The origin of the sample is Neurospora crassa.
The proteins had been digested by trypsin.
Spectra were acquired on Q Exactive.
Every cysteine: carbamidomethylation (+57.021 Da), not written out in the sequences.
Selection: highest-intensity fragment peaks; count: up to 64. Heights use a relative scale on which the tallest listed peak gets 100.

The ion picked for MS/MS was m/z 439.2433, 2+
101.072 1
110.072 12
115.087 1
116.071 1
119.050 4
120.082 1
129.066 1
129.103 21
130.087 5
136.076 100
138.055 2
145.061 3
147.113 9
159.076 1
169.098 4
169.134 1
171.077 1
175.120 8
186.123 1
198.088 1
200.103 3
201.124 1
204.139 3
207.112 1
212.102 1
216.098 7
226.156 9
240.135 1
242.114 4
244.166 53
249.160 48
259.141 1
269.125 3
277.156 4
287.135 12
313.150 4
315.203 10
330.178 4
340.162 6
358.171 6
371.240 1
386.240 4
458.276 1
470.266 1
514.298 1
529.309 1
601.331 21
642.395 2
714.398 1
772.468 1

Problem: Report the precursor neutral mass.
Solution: 876.472 Da, found by subtracting 1.00728 from the m/z and multiplying the difference by 2.

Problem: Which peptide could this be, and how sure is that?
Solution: YISGAAAPK (99%)

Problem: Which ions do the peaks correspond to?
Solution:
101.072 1 internal GA-CO
110.072 12 n/a
115.087 1 n/a
116.071 1 n/a
119.050 4 n/a
120.082 1 n/a
129.066 1 internal GA
129.103 21 y1-H2O
130.087 5 y1-NH3
136.076 100 imm(Y)
138.055 2 n/a
145.061 3 internal SG
147.113 9 y1
159.076 1 n/a
169.098 4 internal AP
169.134 1 n/a
171.077 1 n/a
175.120 8 n/a
186.123 1 n/a
198.088 1 internal SGA-H2O
200.103 3 internal GAA
201.124 1 internal IS
204.139 3 n/a
207.112 1 n/a
212.102 1 n/a
216.098 7 internal SGA
226.156 9 y2-H2O
240.135 1 internal AAP
242.114 4 n/a
244.166 53 y2
249.160 48 a2
259.141 1 b2-H2O
269.125 3 n/a
277.156 4 b2
287.135 12 internal SGAA
313.150 4 n/a
315.203 10 y3
330.178 4 n/a
340.162 6 n/a
358.171 6 n/a
371.240 1 n/a
386.240 4 y4
458.276 1 n/a
470.266 1 n/a
514.298 1 y6
529.309 1 n/a
601.331 21 y7
642.395 2 n/a
714.398 1 n/a
772.468 1 n/a

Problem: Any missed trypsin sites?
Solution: No missed cleavages.

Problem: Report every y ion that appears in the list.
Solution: y1, y2, y3, y4, y6 and y7.

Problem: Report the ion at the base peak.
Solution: The ion observed at m/z 136.076 is imm(Y). It represents the immonium ion of tyrosine.

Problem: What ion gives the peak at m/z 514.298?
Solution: m/z 514.298 = y6; the last 6 residues (GAAAPK), charge 1+.